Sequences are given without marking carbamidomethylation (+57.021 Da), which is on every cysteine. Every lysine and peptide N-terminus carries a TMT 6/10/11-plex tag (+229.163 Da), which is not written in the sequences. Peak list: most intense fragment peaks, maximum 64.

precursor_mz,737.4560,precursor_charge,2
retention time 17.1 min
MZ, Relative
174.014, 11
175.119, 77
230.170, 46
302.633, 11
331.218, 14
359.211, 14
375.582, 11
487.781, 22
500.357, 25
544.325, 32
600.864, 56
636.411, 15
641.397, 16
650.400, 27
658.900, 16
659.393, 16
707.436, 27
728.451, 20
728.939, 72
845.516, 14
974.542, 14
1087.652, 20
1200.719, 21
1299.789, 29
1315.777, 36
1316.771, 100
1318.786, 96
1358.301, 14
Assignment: EKEELLVR (strong, 95%)
Theoretical neutral mass: 1472.8968 Da
Error: +0.4 ppm
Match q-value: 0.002
Protein match: Ezrin (EZR, A0A8V0XUZ3)
Residues whose order the peaks leave open: K2-E3
Peaks accounted for:
175.12,y1
230.17,whole tag
331.22,a1
359.21,b1
487.78,b4 2+
500.36,y4
544.33,b5 2+
600.86,b6 2+
641.40,b7-H2O 2+
650.40,b7 2+
728.45,prec-H2O 2+
728.94,prec-NH3 2+
845.52,b3
974.54,b4
1087.65,b5
1200.72,b6
1299.79,b7

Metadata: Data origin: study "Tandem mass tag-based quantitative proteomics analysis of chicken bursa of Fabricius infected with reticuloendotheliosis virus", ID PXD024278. The sample comes from Gallus gallus. Conditions of this sample: strain: specific-pathogen-free chicken; material: bursa of Fabricius; fraction: 8. The peptides come from proteins digested with trypsin. MS2 spectra: HCD, acquired on Q Exactive Plus.